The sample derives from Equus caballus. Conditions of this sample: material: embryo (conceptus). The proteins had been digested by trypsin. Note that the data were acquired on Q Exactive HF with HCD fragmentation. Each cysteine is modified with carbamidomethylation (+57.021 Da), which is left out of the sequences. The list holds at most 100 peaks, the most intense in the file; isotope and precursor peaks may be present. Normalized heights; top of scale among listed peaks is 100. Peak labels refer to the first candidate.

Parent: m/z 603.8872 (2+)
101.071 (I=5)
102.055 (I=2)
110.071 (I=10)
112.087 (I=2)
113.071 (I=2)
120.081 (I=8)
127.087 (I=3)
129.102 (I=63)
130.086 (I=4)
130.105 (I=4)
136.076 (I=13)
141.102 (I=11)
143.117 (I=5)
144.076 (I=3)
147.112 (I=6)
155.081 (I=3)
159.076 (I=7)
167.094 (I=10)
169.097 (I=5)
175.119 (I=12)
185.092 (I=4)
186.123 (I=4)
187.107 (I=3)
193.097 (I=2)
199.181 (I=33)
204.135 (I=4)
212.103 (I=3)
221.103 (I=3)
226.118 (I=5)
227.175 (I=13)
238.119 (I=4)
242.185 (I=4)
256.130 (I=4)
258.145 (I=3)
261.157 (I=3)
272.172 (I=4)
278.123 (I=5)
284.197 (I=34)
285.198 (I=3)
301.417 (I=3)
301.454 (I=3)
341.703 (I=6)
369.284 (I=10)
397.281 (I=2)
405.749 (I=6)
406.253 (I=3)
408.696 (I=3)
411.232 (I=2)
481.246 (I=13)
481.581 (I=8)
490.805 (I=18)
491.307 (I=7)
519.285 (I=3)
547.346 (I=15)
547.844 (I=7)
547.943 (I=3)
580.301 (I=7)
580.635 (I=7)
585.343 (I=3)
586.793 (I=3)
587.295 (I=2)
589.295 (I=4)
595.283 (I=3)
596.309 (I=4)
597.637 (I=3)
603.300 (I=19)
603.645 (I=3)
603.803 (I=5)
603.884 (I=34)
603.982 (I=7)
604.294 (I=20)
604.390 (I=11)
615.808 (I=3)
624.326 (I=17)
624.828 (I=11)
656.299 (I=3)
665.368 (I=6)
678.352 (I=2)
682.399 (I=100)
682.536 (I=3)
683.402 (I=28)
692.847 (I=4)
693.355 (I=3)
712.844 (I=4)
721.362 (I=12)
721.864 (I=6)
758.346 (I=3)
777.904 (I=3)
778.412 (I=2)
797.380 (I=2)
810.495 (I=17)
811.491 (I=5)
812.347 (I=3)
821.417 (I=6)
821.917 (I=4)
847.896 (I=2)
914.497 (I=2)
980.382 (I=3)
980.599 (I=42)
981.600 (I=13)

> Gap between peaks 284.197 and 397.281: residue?
The residue matching the gap of 113.084 is leucine or isoleucine (L/I), residue mass 113.084.

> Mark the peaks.
| m/z | ion |
|---|---|
| 175.119 | y1 +R |
| 272.172 | y2 +P |
| 585.343 | y5 +QGK |
| 682.399 | y6 +P |
| 341.703 | y6²⁺ |
| 810.495 | y7 +K |
| 405.749 | y7²⁺ |
| 980.599 | y9 +GL |
| 490.805 | y9²⁺ |
| 547.346 | y10²⁺ +I |
| 227.175 | b2 +II |
| 284.197 | b3 +G |
| 397.281 | b4 +L |
| 665.368 | y6-NH3 |
| 199.181 | a2 |
| 369.284 | a4 |
| 603.884 | p²⁺ |
| 186.123 | GK internal |
| 226.118 | PQ internal |
| 242.185 | LK internal |
| 411.232 | KPQG internal |
| 101.071 | immonium Q |
| 112.087 | immonium R-NH3 |
| 285.198 | b3 isotope |
| 406.253 | y7²⁺ isotope |
| 491.307 | y9²⁺ isotope |
| 547.844 | y10²⁺ isotope |
| 604.390 | p²⁺ isotope |
| 683.402 | y6 isotope |
| 811.491 | y7 isotope |
| 981.600 | y9 isotope |

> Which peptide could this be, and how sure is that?
IIGLKPQGKPR
How sure: secure

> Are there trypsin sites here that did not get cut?
No site was missed.